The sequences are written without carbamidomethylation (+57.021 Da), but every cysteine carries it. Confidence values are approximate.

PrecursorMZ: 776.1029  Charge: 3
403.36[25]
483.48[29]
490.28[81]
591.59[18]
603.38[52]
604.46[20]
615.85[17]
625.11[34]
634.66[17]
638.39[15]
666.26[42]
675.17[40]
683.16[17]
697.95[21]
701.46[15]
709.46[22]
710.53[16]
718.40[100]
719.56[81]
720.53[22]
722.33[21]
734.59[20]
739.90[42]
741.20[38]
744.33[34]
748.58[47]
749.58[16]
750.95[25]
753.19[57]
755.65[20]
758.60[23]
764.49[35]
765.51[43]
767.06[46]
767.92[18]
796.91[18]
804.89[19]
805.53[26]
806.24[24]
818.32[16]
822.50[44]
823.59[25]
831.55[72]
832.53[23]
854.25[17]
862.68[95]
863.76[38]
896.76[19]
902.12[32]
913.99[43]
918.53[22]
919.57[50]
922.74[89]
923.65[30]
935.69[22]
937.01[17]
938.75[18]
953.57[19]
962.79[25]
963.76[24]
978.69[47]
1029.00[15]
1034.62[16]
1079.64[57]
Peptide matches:
#1 IKQLPELPNTLTFIDISNNR (0.90)
Error: +7.6 ppm | Cleavages seen: 11 of 19 | Measured neutral mass: 2325.287 Da
Matched peaks: y3 at 403.36, b4 at 483.48, y4 at 490.28, y5 at 603.38, y5 isotope at 604.46, b12 2+ at 675.17, b6 at 709.46, y6 at 718.40, b13 2+ at 748.58, y13 2+ at 753.19, b7 at 822.50, b7 isotope at 823.59, y7 at 831.55, y7 isotope at 832.53, b15 2+ at 862.68, b8 at 919.57, y16 2+ at 922.74, b17-H2O 2+ at 953.57, b17 2+ at 962.79, y8 at 978.69, y9 at 1079.64

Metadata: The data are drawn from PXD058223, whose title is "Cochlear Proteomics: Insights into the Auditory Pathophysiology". The sample is from Mus musculus. Sample conditions: strain: BALB/c; material: cochlea. The proteins were cleaved with trypsin. The mass spectrometer used was LTQ Orbitrap Velos, with CID as the fragmentation method. Fragment masses are of low resolution, good to about 0.5 m/z.